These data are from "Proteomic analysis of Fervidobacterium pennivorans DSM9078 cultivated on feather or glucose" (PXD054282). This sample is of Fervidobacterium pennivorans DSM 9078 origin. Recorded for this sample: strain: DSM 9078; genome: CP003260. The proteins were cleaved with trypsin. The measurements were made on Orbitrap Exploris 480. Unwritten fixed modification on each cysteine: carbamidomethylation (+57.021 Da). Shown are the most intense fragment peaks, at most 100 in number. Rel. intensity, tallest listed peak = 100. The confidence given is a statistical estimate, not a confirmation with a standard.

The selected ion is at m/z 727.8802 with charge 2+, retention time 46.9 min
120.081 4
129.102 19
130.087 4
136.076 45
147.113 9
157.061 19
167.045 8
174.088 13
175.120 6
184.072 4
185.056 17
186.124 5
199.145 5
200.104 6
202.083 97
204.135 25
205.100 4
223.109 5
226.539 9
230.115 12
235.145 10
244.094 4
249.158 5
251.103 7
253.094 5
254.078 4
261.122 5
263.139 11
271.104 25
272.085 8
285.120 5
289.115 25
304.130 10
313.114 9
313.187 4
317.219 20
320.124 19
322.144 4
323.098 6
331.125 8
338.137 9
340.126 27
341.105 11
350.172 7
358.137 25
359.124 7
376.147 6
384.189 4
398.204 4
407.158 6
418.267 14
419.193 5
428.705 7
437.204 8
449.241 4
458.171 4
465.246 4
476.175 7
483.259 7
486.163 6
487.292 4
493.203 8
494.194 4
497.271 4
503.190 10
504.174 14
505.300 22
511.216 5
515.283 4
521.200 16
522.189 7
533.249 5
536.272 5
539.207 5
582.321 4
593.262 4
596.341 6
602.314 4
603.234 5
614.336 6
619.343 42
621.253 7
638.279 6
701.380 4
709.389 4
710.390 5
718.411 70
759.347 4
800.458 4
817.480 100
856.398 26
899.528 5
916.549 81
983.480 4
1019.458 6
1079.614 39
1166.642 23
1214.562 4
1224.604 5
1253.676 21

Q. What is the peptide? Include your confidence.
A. SNSSYVVVNSTLGK, probability 0.99

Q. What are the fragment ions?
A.
| m/z | ion |
|---|---|
| 129.10 | y1-H2O |
| 130.09 | y1-NH3 |
| 136.08 | immonium Y |
| 147.11 | y1 |
| 174.09 | a2 |
| 184.07 | b2-H2O |
| 185.06 | b2-NH3 |
| 186.12 | y2-H2O |
| 199.15 | VV internal |
| 202.08 | b2 |
| 204.14 | y2 |
| 223.11 | SY-CO internal |
| 235.15 | YV-CO internal |
| 251.10 | SY internal |
| 261.12 | a3 |
| 263.14 | YV internal |
| 271.10 | b3-H2O |
| 272.09 | b3-NH3 |
| 289.12 | b3 |
| 313.19 | VVN internal |
| 317.22 | y3 |
| 320.12 | SSY-H2O internal |
| 338.14 | SSY internal |
| 350.17 | SYV internal |
| 358.14 | b4-H2O |
| 359.12 | b4-NH3 |
| 376.15 | b4 |
| 418.27 | y4 |
| 437.20 | SSYV internal |
| 449.24 | SYVV internal |
| 487.29 | y5-H2O |
| 505.30 | y5 |
| 511.22 | a5 |
| 521.20 | b5-H2O |
| 522.19 | b5-NH3 |
| 539.21 | b5 |
| 602.31 | y6-NH3 |
| 619.34 | y6 |
| 621.25 | b6-NH3 |
| 638.28 | b6 |
| 701.38 | y7-NH3 |
| 718.41 | y7 |
| 800.46 | y8-NH3 |
| 817.48 | y8 |
| 899.53 | y9-NH3 |
| 916.55 | y9 |
| 1079.61 | y10 |
| 1166.64 | y11 |
| 1253.68 | y12 |